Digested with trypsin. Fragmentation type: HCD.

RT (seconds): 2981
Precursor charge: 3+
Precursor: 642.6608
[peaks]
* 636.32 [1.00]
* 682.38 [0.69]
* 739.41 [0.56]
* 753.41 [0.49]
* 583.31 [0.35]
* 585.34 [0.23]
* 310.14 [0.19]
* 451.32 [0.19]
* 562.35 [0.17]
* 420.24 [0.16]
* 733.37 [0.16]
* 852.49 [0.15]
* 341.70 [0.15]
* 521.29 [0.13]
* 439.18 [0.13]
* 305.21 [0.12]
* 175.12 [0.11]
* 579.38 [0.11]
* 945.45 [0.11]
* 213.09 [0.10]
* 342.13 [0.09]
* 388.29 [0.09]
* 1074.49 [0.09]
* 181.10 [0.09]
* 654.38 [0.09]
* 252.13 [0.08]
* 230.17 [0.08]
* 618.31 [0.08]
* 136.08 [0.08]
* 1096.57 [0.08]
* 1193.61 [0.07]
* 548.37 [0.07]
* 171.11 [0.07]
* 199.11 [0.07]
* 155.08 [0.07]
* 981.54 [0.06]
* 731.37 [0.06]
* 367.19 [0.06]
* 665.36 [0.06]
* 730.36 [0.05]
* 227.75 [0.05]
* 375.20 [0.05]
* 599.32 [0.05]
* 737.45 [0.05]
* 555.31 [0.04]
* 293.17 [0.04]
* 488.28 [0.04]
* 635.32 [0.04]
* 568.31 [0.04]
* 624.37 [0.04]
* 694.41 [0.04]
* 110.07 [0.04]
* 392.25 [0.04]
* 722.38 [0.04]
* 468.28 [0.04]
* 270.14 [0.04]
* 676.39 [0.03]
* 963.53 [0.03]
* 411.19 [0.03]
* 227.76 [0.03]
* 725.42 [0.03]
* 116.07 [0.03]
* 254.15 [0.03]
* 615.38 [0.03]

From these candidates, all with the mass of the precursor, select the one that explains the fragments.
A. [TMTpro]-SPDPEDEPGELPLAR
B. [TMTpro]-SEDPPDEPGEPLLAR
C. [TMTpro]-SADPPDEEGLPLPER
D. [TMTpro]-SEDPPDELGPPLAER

Candidate D, [TMTpro]-SEDPPDELGPPLAER.

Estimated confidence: 0.90
Fragment matches: 175.12 = y1; 375.20 = y3; 488.28 = y4; 585.34 = y5; 293.17 = y5(2+); 341.70 = y6(2+); 739.41 = y7; 852.49 = y8; 981.54 = y9; 1096.57 = y10; 1193.61 = y11; 392.25 = b1; 521.29 = b2; 636.32 = b3; 733.37 = b4; 945.45 = b6; 1074.49 = b7; 568.31 = y5-NH3; 665.36 = y6-NH3; 722.38 = y7-NH3; 963.53 = y9-H2O; 618.31 = b3-H2O; 155.08 = GP internal; 171.11 = LG internal; 213.09 = DP internal; 252.13 = GPP internal; 310.14 = DPP internal; 342.13 = EDP internal; 439.18 = EDPP internal; 305.21 = whole tag